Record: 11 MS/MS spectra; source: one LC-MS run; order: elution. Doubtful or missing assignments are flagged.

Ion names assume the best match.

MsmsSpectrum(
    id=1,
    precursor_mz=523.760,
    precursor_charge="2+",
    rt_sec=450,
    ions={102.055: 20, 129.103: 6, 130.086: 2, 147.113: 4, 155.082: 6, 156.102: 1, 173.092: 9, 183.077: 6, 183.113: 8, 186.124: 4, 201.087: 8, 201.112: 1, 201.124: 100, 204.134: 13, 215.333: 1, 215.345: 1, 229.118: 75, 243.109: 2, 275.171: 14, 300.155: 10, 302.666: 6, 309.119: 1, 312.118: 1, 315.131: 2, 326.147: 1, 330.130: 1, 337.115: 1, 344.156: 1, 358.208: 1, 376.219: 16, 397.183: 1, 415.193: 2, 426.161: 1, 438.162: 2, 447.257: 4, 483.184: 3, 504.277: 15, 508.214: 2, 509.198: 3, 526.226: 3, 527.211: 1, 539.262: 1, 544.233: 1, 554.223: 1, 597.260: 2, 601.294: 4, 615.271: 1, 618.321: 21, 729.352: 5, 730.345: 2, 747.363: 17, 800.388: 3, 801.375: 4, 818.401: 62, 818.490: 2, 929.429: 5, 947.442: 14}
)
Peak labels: no assignments
Candidate peptides: not identified

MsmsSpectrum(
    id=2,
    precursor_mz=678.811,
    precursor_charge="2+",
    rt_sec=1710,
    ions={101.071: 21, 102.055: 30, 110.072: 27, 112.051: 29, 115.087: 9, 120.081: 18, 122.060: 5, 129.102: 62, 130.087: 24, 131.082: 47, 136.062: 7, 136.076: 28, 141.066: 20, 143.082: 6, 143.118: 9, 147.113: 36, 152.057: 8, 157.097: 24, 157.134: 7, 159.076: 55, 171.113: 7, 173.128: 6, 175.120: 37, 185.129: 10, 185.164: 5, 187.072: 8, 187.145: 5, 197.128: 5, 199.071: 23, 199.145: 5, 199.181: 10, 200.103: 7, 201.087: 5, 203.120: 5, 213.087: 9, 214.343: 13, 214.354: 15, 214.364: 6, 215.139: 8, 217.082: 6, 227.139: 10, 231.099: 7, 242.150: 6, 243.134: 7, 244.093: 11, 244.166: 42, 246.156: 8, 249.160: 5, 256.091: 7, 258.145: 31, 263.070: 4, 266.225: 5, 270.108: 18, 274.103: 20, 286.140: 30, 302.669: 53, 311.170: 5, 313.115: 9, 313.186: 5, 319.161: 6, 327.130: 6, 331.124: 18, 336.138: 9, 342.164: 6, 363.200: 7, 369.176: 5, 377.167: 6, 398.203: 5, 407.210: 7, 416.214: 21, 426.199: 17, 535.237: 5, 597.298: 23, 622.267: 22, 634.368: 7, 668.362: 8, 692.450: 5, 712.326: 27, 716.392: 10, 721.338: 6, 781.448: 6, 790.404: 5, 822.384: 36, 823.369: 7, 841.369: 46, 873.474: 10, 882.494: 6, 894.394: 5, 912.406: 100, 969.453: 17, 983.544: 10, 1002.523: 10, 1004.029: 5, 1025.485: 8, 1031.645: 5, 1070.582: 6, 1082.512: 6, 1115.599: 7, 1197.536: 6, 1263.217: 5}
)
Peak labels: 102.055 imm(E) | 131.082 a2 | 136.076 imm(Y) | 141.066 b2-H2O | 159.076 b2 | 175.120 y1 | 242.150 int(GLA) | 244.093 int(ADG) | 256.091 b3-H2O | 274.103 b3 | 286.140 int(DGL) | 313.115 b4-H2O | 331.124 b4 | 363.200 y3 | 426.199 b5-H2O | 597.298 y5 | 712.326 y6 | 841.369 y7 | 894.394 y8-H2O | 912.406 y8 | 1025.485 y9 | 1082.512 y10 | 1197.536 y11
Candidate peptides:
1. SADGLAEDAYTSR selected as M+1: confident, 99%
Elemental formula: C55H86N16O24; Bond coverage: 9 of 12; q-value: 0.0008

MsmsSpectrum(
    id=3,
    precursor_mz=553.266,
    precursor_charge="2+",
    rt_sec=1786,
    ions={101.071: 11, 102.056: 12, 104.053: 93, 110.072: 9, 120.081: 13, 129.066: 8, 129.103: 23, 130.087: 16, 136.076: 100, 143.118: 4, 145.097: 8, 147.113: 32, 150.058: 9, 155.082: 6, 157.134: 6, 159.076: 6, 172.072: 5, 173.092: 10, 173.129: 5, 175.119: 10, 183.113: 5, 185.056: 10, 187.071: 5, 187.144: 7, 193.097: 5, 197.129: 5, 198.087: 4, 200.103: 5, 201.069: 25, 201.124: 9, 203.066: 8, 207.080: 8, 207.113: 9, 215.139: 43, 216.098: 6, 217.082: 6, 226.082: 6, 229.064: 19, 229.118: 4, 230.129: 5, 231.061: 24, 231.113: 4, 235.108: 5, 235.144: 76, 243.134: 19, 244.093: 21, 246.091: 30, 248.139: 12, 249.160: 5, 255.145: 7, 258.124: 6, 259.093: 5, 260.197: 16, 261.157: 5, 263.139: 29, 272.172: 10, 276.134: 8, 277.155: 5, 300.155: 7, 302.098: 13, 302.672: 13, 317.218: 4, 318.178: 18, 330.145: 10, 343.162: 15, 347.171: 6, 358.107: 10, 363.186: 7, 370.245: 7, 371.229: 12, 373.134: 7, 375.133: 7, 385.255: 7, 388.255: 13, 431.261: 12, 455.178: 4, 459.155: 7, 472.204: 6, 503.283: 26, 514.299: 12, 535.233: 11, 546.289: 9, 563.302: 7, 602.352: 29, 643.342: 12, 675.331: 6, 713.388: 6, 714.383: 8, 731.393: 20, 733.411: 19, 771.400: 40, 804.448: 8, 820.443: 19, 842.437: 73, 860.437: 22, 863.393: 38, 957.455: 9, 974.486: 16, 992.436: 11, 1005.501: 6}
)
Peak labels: no assignments
Candidate peptides: not identified

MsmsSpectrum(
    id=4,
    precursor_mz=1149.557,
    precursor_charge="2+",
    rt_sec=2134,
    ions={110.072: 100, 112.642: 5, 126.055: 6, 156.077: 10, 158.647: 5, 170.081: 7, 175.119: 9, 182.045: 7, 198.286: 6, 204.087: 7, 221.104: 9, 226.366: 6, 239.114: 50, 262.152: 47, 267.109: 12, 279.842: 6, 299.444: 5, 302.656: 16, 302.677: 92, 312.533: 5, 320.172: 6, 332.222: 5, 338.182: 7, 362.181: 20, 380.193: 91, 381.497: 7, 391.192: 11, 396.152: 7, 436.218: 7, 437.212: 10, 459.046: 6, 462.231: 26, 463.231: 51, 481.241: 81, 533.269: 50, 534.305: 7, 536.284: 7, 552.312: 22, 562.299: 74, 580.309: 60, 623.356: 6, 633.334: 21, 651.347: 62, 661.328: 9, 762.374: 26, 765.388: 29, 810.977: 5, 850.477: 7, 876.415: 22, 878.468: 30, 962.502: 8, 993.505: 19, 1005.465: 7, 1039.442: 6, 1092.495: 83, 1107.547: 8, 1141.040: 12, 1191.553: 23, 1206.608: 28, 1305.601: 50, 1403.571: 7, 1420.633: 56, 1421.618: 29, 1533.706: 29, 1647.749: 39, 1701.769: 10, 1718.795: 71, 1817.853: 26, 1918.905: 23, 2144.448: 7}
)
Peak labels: 110.072 imm(H) | 175.119 y1 | 262.152 y2 | 362.181 b3-H2O | 380.193 b3 | 391.192 y3 | 462.231 y4 | 463.231 b4-H2O | 481.241 b4 | 533.269 y5 | 661.328 y6 | 1092.495 y20²⁺ | 1817.853 b17-H2O
Candidate peptides:
1. LEHTINSDNNAAENLQAAESR selected as M+1: doubtful, 30%
2. LEHTIANLDN(+0.98)ASENLQAAESR selected as M+1: doubtful, 25%
3. LEHTIANLDNASEN(+0.98)LQAAESR selected as M+1: doubtful, 15%
4. LEHTIAN(+0.98)LDNASENLQAAESR selected as M+1: doubtful, 15%
5. something unlisted: doubtful, 15%

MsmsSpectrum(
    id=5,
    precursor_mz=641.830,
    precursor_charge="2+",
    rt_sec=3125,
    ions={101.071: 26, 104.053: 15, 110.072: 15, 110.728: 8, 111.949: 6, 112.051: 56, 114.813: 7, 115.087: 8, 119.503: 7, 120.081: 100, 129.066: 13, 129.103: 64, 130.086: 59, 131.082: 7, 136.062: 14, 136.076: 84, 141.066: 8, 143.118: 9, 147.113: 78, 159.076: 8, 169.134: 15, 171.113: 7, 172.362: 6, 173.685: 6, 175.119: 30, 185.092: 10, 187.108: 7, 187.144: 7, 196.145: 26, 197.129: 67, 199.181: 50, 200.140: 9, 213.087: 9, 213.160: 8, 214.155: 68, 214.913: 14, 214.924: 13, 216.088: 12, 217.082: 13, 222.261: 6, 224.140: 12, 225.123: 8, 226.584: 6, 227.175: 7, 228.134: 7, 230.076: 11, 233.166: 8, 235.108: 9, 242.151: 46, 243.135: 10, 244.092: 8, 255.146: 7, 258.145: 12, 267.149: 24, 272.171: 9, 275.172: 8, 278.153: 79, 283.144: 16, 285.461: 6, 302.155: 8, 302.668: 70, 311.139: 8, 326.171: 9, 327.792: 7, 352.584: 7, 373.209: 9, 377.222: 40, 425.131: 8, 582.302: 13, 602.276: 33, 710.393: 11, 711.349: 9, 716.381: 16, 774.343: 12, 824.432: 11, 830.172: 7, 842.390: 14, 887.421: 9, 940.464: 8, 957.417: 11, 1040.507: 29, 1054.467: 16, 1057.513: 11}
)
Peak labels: 101.071 a1 | 104.053 imm(M) | 129.103 y1-H2O | 130.086 y1-NH3 | 136.076 imm(Y) | 147.113 y1 | 214.155 a2 | 224.140 b2-H2O | 225.123 b2-NH3 | 242.151 b2 | 278.153 y2 | 326.171 b3-NH3 | 377.222 y3 | 710.393 y6 | 774.343 b7-H2O | 824.432 y7 | 887.421 b8-H2O | 1040.507 y9
Candidate peptides:
1. QLTDNGYLVMK selected as M+1: confident, 99%
Elemental formula: C56H92N14O18S; Bond coverage: 6 of 10; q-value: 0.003

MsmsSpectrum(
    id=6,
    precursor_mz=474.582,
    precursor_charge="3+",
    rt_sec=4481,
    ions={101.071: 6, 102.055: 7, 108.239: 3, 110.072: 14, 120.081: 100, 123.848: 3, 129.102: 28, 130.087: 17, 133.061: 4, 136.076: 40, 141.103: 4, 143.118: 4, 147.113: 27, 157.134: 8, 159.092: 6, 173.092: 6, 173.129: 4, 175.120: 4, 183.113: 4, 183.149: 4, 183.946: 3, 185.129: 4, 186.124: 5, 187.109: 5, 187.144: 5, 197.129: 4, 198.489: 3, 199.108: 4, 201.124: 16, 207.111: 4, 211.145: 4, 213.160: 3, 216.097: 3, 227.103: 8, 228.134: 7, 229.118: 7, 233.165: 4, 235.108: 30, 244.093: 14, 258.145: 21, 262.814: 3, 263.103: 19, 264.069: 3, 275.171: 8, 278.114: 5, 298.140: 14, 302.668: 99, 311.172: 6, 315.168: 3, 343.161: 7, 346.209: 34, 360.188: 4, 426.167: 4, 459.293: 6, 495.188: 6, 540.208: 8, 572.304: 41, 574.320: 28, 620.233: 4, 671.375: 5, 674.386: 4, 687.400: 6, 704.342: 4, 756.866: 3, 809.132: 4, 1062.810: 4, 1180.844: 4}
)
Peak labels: 101.071 imm(Q) | 102.055 imm(E) | 120.081 imm(F) | 129.102 y1-H2O | 130.087 y1-NH3 | 136.076 imm(Y) | 147.113 y1 | 183.149 int(PL-CO) | 197.129 int(VP) | 199.108 int(PE-CO) | 211.145 int(PL) | 213.160 int(LV) | 227.103 int(PE) | 235.108 a2 | 258.145 y2-NH3 | 263.103 b2 | 275.171 y2 | 278.114 int(YN) | 298.140 int(PEA) | 346.209 y3 | 426.167 b3 | 540.208 b4 | 572.304 y5 | 620.233 b5-NH3 | 671.375 y6
Candidate peptides:
1. DFYNPLVPEAQK selected as M+1: fairly confident, 90%
Elemental formula: C66H97N15O20; Bond coverage: 8 of 11; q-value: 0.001
Probably co-isolated: NEVSSFALDIAQK/3 at m/z 474.58, with 244.093 b2 | 343.161 b3 | 459.293 y4 | 574.320 y5 | 687.400 y6

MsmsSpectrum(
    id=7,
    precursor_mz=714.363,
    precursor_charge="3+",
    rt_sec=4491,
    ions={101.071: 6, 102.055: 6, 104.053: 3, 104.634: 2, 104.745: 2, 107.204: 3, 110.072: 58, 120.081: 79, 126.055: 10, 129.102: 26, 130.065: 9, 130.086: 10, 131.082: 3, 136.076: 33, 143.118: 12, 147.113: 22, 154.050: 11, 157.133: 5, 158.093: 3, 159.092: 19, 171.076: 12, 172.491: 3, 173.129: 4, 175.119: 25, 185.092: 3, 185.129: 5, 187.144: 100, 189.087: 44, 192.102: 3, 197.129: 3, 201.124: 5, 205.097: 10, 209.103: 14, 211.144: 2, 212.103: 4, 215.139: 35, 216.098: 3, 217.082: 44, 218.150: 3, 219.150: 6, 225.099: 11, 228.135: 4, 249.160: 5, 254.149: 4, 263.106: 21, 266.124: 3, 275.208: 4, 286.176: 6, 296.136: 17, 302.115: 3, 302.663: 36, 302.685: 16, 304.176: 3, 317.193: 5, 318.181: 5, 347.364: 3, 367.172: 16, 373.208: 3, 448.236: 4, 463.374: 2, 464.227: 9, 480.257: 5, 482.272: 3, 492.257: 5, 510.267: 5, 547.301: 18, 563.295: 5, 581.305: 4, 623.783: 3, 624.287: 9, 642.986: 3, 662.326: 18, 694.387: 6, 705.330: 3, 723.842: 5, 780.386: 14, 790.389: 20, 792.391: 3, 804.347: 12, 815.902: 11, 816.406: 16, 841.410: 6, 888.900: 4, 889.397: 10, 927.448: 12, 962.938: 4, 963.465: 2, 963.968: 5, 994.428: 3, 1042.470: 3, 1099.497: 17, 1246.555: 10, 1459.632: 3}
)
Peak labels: 101.071 imm(Q) | 104.053 imm(M) | 110.072 imm(H) | 120.081 imm(F) | 157.133 int(IA-CO) | 158.093 y1-NH3 | 173.129 int(LS-CO) | 175.119 y1 | 185.129 int(IA) | 187.144 a2 | 197.129 b2-H2O | 201.124 int(LS) | 205.097 int(FG) | 209.103 int(HA) | 215.139 b2 | 225.099 int(SH) | 266.124 int(HQ) | 286.176 b3 | 296.136 int(ASH) | 317.193 y3 | 318.181 int(IFG) | 367.172 int(ASHA) | 373.208 b4 | 448.236 y4 | 464.227 y8²⁺ | 482.272 a5 | 492.257 b5-H2O | 510.267 b5 | 547.301 y5 | 563.295 b6-H2O | 581.305 b6 | 623.783 y11²⁺ | 624.287 y11²⁺ 13C | 662.326 y6 | 694.387 b7 | 723.842 y13²⁺ | 780.386 y14²⁺ | 790.389 y7 | 815.902 y15²⁺ | 816.406 y15²⁺ 13C | 927.448 y8 | 963.465 y18²⁺ | 963.968 y18²⁺ 13C | 1042.470 y9 | 1099.497 y10 | 1246.555 y11
Candidate peptides:
1. TIASHALSIFGDHQDVMAAR selected as M+1: confident, 99%
Elemental formula: C92H146N28O29S; Bond coverage: 16 of 19; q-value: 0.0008

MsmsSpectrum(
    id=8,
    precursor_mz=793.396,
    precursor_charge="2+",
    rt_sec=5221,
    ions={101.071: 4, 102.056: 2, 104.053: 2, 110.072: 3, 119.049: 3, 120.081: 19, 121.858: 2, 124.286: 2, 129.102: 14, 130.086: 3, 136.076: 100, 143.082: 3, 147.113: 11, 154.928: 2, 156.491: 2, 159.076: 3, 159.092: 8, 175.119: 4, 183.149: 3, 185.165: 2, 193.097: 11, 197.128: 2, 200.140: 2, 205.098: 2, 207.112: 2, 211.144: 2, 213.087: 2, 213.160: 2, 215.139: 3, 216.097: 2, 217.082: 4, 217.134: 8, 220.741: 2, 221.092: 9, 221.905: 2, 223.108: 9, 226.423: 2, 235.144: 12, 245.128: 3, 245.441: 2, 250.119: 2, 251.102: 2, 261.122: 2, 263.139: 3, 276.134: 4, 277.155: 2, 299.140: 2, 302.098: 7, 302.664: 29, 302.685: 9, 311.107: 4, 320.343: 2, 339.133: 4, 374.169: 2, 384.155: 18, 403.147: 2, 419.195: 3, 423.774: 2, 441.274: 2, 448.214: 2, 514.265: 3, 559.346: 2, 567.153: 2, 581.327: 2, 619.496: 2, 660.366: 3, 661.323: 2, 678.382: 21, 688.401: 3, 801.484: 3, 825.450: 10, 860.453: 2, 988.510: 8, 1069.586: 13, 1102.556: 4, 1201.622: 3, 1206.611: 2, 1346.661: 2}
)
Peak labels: 120.081 imm(F) | 129.102 y1-H2O | 130.086 y1-NH3 | 136.076 imm(Y) | 147.113 y1 | 159.076 int(GT) | 193.097 a2 | 197.128 int(TI-H2O) | 215.139 int(TI) | 217.134 int(FP-CO) | 221.092 b2 | 235.144 int(YV-CO) | 245.128 int(FP) | 261.122 int(PY) | 263.139 int(YV) | 384.155 b3 | 419.195 int(PYGT) | 581.327 y5 | 660.366 y6-H2O | 678.382 y6 | 825.450 y7 | 988.510 y8 | 1102.556 y9 | 1201.622 y10
Candidate peptides:
1. GYYVNYFPYGTIK selected as M+1: confident, 99%
Elemental formula: C79H105N15O20; Bond coverage: 8 of 12; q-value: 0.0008

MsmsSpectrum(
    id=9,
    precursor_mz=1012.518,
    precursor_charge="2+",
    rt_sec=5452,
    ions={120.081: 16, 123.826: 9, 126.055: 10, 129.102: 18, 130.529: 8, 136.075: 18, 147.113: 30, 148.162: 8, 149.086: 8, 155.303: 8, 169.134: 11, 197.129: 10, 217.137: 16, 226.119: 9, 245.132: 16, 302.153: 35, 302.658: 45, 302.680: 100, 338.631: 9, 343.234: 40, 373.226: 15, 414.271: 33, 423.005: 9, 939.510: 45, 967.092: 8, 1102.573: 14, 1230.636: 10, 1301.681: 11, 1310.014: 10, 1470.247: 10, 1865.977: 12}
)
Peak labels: 120.081 imm(F) | 129.102 y1-H2O | 136.075 imm(Y) | 147.113 y1 | 169.134 int(PV-CO) | 197.129 int(PV) | 217.137 a2 | 245.132 b2 | 302.153 b3 | 343.234 y3 | 414.271 y4 | 939.510 y9 | 1102.573 y10 | 1230.636 y11 | 1301.681 y12
Candidate peptides:
1. LMGVSSFAQYPEEGIAPVK selected as M+1: confident, 99%
Elemental formula: C92H143N21O28S; Bond coverage: 9 of 18; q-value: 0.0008

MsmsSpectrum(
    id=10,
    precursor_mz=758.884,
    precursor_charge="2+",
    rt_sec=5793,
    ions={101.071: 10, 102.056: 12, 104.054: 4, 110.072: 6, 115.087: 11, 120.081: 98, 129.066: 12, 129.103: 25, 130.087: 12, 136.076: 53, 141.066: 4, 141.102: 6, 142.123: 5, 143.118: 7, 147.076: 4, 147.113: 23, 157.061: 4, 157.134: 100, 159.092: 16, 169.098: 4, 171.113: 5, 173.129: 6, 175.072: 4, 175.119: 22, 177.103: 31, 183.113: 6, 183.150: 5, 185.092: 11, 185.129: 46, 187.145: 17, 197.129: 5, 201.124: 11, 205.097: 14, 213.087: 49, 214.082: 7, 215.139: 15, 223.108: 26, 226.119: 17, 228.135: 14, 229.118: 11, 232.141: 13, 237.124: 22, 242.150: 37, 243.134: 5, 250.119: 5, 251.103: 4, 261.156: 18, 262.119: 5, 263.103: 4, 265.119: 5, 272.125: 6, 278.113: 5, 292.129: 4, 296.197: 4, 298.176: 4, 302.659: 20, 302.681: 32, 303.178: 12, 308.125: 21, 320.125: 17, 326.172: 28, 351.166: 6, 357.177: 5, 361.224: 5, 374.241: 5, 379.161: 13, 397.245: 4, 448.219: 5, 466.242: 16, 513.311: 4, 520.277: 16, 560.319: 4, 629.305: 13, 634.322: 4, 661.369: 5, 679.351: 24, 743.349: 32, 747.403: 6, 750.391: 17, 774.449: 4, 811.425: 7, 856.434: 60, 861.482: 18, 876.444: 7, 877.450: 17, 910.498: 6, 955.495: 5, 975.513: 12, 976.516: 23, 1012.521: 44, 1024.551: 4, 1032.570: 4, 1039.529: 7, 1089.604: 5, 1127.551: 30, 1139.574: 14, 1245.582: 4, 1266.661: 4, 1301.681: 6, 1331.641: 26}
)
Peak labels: 101.071 int(AG-CO) | 120.081 imm(F) | 129.066 int(AG) | 136.076 imm(Y) | 143.118 int(IG-CO) | 157.134 a2 | 171.113 int(IG) | 175.119 y1 | 177.103 int(GF-CO) | 185.129 b2 | 205.097 int(GF) | 228.135 int(LN) | 232.141 y2 | 242.150 b3 | 250.119 int(NY-CO) | 263.103 int(FD) | 272.125 int(DGV) | 278.113 int(NY) | 292.129 int(YAG) | 303.178 y3 | 320.125 int(GFD) | 466.242 y4 | 629.305 y5 | 743.349 y6 | 856.434 y7 | 955.495 y8 | 1012.521 y9 | 1127.551 y10 | 1331.641 y12
Candidate peptides:
1. AIGFDGVLNYYAGR selected as M+1: confident, 99%
Elemental formula: C70H102N18O20; Bond coverage: 12 of 13; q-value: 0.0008

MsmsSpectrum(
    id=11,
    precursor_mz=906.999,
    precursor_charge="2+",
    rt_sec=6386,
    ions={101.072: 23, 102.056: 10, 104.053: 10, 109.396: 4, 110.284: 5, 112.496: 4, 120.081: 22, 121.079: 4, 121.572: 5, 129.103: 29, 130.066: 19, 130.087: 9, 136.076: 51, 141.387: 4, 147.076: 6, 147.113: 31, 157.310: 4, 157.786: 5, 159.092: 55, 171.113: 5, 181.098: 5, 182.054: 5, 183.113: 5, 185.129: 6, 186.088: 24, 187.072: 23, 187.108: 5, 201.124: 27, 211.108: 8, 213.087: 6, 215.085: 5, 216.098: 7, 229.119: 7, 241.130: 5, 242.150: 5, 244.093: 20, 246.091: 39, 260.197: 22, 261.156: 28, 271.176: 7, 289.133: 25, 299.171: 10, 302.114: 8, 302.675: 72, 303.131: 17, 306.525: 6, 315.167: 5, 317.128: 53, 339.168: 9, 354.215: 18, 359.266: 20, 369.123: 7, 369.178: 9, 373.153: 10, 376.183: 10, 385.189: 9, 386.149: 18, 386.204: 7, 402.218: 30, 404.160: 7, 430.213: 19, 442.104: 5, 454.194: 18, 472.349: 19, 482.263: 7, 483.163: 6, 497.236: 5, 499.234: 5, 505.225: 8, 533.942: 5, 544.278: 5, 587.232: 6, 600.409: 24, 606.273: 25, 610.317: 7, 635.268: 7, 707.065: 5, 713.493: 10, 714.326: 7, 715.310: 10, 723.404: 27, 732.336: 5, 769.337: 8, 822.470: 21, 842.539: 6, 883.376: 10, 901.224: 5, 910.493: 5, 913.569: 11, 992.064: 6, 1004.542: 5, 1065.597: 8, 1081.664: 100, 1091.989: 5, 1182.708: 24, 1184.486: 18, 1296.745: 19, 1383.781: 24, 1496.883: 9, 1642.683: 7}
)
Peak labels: no assignments
Candidate peptides: no peptide assigned

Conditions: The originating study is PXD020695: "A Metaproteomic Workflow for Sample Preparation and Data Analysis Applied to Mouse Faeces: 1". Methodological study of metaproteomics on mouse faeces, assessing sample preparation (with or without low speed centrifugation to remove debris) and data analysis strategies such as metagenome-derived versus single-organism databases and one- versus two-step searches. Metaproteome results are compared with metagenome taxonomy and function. The sample: organism: mouse gut metagenome; material: faeces. Cleavage enzyme: trypsin. Setup: Q Exactive HF, HCD.